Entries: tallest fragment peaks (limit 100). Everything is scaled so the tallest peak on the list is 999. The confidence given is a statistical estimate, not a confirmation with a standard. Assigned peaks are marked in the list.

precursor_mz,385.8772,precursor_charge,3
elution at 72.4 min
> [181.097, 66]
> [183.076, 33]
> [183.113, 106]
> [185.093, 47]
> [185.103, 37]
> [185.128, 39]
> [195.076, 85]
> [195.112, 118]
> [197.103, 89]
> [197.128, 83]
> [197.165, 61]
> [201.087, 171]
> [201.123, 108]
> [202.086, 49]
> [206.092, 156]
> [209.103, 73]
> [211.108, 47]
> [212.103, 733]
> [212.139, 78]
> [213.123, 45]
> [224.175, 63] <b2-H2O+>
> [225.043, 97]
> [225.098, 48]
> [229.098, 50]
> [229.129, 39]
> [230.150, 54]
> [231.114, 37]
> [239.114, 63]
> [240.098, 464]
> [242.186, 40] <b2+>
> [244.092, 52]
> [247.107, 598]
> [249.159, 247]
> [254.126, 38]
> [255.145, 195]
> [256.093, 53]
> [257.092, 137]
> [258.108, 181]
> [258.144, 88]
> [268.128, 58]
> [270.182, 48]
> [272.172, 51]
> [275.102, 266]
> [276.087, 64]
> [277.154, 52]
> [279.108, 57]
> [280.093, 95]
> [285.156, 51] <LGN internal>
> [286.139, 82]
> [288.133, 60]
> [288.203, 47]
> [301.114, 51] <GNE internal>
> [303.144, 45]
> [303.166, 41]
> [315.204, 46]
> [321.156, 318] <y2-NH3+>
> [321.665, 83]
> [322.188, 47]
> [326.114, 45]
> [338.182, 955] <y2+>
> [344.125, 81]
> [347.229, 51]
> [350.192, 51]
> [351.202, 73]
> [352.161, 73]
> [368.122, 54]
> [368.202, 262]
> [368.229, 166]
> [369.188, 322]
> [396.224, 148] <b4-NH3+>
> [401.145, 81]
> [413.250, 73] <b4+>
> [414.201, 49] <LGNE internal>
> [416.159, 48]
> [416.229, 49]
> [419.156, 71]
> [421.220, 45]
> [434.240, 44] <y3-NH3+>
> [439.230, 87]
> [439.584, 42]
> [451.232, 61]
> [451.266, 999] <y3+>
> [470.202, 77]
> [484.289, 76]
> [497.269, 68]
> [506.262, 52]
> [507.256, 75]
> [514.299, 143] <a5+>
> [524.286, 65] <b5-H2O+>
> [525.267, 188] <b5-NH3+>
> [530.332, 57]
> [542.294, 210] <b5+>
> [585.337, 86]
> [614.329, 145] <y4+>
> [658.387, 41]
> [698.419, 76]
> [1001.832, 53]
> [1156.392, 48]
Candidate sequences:
- KLGNEYLYR, probability 0.99
Mass error: +1.2 ppm; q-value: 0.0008; Protein match: Iron-sulfur cluster-binding protein (CT2146, Q8KAL0); Protein's organism: Chlorobaculum tepidum

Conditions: The biological material was derived from Chlorobaculum tepidum TLS. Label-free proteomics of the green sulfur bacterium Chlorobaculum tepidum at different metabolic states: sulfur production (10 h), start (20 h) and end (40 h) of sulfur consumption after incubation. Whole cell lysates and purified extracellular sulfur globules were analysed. Experimental condition: material: whole cell lysate; time: 20 hours post incubation. Proteins were cut into peptides with trypsin. The fragments were produced by HCD.